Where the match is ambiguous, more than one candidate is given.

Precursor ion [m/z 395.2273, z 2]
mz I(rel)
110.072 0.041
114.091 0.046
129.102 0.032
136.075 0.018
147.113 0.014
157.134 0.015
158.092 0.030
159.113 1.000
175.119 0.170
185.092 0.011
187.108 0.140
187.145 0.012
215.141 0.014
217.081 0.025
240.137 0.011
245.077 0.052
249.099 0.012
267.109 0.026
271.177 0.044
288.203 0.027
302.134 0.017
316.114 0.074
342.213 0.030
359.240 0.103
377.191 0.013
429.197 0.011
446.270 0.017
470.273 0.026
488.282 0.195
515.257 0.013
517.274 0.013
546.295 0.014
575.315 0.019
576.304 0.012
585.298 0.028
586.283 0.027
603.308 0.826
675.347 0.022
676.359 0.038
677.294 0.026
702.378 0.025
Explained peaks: 158.092 [y_1-NH3] | 175.119 [y_1] | 187.145 [a_2] | 215.141 [b_2] | 271.177 [y_2-NH3] | 288.203 [y_2] | 342.213 [y_3-NH3] | 359.240 [y_3] | 446.270 [y_4] | 575.315 [y_5] | 676.359 [y_6]
Shortlist:
* LTESAIR | high
Modified residues: none; Cleavages seen: 6 of 6; Species: Bos taurus; Order not shown by the fragments: none
Probably mixed in: SVDEALR/2 at m/z 395.21, with 187.108 [b_2] | 302.134 [b_3] | 488.282 [y_4] | 603.308 [y_5] | 702.378 [y_6]

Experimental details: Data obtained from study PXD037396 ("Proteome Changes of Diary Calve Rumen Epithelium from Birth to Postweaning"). Organism: Bos taurus. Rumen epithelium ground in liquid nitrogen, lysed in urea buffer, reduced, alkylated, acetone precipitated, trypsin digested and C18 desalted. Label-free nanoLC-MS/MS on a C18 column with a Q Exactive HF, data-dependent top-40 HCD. Conditions of this sample: strain: Holstein; material: rumen epithelium. Digested with trypsin. The instrument was Q Exactive HF, and the fragmentation method was HCD.